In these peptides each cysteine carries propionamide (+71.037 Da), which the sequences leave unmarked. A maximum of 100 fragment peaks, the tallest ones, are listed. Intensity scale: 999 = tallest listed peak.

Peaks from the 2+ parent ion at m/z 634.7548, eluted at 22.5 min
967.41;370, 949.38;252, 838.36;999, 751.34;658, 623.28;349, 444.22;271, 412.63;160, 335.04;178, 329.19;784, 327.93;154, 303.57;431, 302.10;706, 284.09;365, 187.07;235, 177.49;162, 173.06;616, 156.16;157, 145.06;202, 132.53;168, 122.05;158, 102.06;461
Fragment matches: none
Sequence: none found

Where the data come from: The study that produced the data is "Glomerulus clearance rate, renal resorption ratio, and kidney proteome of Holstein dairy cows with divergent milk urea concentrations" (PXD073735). Sample organism: Bos taurus. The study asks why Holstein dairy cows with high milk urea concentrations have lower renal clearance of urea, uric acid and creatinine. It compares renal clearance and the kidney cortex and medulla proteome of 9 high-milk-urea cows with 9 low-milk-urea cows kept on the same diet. The sample: strain: German Holstein; material: kidney cortex and medulla; medium: total mixed ration, 15% crude protein. The peptides result from digestion with trypsin. MS instrument: Q Exactive HF.